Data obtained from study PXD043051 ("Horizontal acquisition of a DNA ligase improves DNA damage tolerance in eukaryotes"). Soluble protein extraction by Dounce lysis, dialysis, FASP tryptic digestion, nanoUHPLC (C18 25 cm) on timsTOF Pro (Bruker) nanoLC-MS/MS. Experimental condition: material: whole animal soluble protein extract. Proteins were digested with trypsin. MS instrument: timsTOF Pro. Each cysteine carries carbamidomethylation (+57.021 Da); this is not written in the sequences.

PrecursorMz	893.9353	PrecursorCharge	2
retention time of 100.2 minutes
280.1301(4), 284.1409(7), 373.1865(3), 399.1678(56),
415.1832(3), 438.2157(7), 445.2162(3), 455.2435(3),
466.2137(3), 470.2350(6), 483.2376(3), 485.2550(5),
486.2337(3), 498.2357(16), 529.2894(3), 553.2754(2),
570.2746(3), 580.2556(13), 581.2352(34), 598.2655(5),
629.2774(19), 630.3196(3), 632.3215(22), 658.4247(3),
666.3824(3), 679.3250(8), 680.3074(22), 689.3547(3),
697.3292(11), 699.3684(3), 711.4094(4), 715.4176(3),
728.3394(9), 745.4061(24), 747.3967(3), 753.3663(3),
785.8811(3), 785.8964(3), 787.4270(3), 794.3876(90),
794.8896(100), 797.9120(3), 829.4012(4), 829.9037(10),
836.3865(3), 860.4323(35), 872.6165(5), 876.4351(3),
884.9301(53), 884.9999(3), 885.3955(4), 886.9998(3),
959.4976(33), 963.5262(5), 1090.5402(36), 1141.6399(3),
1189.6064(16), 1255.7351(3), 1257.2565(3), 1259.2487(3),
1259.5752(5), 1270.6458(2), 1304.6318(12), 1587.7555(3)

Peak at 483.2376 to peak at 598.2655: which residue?
The peaks are 115.0279 apart, matching aspartate (D) with residue mass 115.0269.

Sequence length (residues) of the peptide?
Residues: 14.

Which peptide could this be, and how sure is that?
QAPWDVMVDLFFYR
Posterior probability: 0.99

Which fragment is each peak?
280.1301 → b3-NH3+
284.1409 → int. PW
399.1678 → int. PWD
455.2435 → a4+
466.2137 → b4-NH3+
483.2376 → b4+
485.2550 → y3+
498.2357 → int. PWDV
580.2556 → b5-H2O+
581.2352 → b5-NH3+
598.2655 → b5+
629.2774 → int. PWDVM
632.3215 → y4+
679.3250 → b6-H2O+
680.3074 → b6-NH3+
697.3292 → b6+
728.3394 → int. PWDVMV
745.4061 → y5+
785.8811 → y12-NH3++
794.3876 → y12++
794.8896 → y12++ iso1
829.9037 → y13++
860.4323 → y6+
884.9301 → parent-H2O++
959.4976 → y7+
1090.5402 → y8+
1189.6064 → y9+
1304.6318 → y10+
1587.7555 → y12+

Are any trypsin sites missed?
The peptide contains none.

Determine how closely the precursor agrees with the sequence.
The calculated m/z equals 893.9347; accordingly, the error equals +0.7 ppm.

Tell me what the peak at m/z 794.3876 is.
The identity of the m/z 794.3876 peak is y12++: the last 12 residues (PWDVMVDLFFYR), charge 2+.

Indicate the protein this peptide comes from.
Small ribosomal subunit protein uS2 (XAT740_LOCUS50100, A0A816C7Y8, Adineta ricciae), residues 542 to 555 (not unique: other genes encoding it, 6).